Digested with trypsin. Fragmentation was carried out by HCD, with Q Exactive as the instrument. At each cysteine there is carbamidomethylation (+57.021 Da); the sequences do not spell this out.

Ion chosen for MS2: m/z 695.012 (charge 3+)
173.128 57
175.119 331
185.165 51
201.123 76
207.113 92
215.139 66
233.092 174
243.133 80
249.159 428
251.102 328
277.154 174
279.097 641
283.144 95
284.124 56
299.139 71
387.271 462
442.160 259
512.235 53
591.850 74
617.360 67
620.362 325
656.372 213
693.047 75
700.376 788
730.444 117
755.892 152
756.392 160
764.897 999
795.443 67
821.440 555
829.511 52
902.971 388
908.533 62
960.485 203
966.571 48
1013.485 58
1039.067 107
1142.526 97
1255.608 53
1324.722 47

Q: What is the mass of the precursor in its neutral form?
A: Applying (m/z − 1.00728) × 3 yields 2082.014 Da.

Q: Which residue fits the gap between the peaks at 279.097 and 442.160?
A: Spacing 163.063 -> tyrosine (Y), residue mass 163.063.

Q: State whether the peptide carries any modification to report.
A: No modification to report.

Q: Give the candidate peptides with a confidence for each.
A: {"YDYLECGGSILRPGDLVR": "near certain"}

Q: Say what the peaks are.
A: 173.13 [int. SI-CO], 175.12 [y1], 201.12 [int. SI], 215.14 [int. LE-CO], 243.13 [int. LE], 249.16 [int. YL-CO], 251.10 [a2], 277.15 [int. YL], 279.10 [b2], 387.27 [y3], 442.16 [b3], 591.85 [y11^2+], 620.36 [y12^2+], 656.37 [y6], 700.38 [y13^2+], 755.89 [y14-H2O^2+], 756.39 [y14-H2O^2+ isotope], 764.90 [y14^2+], 795.44 [y7-NH3], 821.44 [y15^2+], 902.97 [y16^2+], 908.53 [y8-NH3], 960.49 [y17^2+]

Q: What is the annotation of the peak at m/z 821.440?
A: The annotation at m/z 821.440 is y15^2+, which stands for the last 15 residues (LECGGSILRPGDLVR), charge 2+.

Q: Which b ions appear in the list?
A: b2 and b3.

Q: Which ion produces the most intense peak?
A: m/z 764.897 represents y14^2+, namely the last 14 residues (ECGGSILRPGDLVR), charge 2+.

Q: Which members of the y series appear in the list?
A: y1, y3, y6, y11, y12, y13, y14, y15, y16 and y17.